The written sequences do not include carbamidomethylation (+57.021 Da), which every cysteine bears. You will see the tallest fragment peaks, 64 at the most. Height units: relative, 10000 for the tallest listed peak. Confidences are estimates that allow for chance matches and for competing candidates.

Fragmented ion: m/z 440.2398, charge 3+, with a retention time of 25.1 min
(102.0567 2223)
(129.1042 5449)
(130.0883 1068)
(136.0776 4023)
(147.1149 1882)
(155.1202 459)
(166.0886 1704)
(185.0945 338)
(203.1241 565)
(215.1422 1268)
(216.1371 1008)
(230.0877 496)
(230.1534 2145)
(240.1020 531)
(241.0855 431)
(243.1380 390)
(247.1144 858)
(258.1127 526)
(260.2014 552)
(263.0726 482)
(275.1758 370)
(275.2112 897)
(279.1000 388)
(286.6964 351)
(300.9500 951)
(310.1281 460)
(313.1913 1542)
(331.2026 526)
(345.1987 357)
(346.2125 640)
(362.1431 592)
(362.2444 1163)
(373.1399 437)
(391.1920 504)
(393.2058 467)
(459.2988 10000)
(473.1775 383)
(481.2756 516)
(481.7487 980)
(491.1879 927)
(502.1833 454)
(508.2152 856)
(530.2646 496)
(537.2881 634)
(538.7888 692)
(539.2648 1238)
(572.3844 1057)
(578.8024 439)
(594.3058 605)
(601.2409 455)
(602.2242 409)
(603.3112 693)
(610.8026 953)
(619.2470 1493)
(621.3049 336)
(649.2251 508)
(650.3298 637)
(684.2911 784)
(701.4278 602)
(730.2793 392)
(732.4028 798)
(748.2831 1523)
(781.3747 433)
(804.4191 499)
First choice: LEDTKDTAVAGAK
P(correct): 90%
Competing matches: none
Mods: none
Matched intensity: 25%
Cleavages seen: 7 of 12
Peptide ends: one end was not made by the enzyme
Stretches of unproven order: T4-K5, D6-V9, G11-A12
Labelled peaks: y1 (147.1149); y3 (275.1758); y4 (346.2125); y8 (732.4028); y10^2 (481.2756); y11^2 (538.7888); y12^2 (603.3112); b2 (243.1380); y1-H2O (129.1042); y1-NH3 (130.0883); y12-H2O^2 (594.3058); a2 (215.1422); imm(E) (102.0567)

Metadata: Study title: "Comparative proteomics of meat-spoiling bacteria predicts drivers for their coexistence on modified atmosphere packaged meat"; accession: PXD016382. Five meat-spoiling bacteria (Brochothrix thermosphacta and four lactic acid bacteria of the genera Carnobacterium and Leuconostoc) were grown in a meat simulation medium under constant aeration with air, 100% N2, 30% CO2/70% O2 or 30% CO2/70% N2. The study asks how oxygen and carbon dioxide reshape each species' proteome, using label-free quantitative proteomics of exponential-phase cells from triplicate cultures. The sample: material: bacterial cells; medium: meat simulation medium; time: exponential growth phase. Protease used: trypsin. Spectra were acquired by HCD fragmentation; the instrument was Q Exactive HF-X.